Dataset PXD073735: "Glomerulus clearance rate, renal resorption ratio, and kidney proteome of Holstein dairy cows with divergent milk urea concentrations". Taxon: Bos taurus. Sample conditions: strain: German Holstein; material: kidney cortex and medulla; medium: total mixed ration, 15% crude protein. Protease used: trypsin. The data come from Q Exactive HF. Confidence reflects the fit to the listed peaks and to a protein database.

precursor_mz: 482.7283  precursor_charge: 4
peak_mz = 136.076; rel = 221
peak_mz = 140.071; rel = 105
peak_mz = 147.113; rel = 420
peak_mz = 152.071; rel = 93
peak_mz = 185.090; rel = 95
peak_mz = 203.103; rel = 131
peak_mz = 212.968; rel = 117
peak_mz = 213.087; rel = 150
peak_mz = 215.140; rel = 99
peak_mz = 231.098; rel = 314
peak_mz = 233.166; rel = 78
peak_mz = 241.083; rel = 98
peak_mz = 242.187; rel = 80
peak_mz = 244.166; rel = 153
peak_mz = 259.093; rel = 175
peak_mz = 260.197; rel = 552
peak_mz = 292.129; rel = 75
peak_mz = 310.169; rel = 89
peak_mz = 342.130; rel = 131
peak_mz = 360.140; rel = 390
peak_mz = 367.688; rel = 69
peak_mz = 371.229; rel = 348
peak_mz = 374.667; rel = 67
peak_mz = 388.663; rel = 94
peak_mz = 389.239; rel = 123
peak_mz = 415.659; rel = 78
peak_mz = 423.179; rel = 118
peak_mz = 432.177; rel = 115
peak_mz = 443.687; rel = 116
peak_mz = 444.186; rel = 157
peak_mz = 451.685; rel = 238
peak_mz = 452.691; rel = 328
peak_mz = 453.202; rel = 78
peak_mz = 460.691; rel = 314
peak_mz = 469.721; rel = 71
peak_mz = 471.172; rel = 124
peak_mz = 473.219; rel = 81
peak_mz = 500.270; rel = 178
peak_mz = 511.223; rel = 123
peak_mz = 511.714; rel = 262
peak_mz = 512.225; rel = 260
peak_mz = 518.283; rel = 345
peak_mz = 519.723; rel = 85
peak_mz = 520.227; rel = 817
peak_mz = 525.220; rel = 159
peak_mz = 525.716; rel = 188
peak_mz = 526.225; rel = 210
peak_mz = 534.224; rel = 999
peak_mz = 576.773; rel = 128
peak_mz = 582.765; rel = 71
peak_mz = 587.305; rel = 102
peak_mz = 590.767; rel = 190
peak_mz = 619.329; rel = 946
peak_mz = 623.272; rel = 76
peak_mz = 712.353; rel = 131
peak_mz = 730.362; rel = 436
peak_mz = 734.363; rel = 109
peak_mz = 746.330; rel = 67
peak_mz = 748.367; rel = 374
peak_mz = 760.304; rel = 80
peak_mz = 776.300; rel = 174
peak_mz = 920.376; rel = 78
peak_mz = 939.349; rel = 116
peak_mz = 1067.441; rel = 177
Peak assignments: b9 2+ (534.224), y5 (619.329), y2 (260.197), y6-H2O (730.362), y1 (147.113), internal-ETE (360.140), y6 (748.367), y3-H2O (371.229), y4 (518.283), internal-ET (231.098), b8 2+ (460.691), b8-H2O 2+ (451.685), imm Y (136.076), b10 2+ (590.767), b9-NH3 2+ (525.716), y4-H2O (500.270), b9 (1067.441), internal-EE (259.093), b9-H2O 2+ (525.220), internal-ET-H2O (213.087), internal-ET-CO (203.103), internal-ETE-H2O (342.130), y3 (389.239), b7-H2O 2+ (423.179), b7 2+ (432.177), internal-EE-H2O (241.083), b6 2+ (388.663), y5 2+ (310.169), y2-H2O (242.187), b8 (920.376), b5 (623.272), internal-SGF (292.129)
Top hit: KYDTDH[Oxidation]SGFIETEELK [0.85]
Mods: oxidation on H6
Formula: C84H126N20O32
Theoretical neutral mass: 1926.8847 Da
Error: -0.3 ppm
Explained intensity: 64%
Bonds covered: 11 of 15
Precursor neutral mass: 1926.884 Da